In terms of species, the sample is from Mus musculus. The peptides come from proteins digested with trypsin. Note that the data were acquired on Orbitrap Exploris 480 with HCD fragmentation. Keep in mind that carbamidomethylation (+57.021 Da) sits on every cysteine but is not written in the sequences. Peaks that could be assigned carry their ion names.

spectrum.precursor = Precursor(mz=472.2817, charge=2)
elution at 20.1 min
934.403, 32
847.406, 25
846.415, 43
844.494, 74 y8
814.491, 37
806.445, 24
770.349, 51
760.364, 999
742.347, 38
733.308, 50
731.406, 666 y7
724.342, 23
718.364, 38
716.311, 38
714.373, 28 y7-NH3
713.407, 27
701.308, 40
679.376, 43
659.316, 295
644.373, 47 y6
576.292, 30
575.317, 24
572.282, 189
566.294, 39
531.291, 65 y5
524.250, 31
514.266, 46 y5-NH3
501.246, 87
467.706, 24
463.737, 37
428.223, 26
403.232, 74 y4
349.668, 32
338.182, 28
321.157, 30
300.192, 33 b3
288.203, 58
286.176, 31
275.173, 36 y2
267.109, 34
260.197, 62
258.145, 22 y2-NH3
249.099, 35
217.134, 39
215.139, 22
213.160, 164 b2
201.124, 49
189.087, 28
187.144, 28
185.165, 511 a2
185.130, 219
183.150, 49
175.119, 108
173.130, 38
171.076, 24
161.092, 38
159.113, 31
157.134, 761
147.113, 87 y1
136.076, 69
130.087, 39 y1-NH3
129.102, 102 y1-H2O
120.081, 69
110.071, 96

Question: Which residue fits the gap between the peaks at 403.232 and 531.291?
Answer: The difference is 128.059, which corresponds to glutamine (Q), residue mass 128.059.

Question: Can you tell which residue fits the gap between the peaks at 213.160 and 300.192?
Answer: Between the peaks lies a gap of 87.032, matching serine (S), for which the residue mass is 87.032.

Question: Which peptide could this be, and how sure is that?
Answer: VISLQGAQK, firm, 99%

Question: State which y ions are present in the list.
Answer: y1, y2, y4, y5, y6, y7 and y8.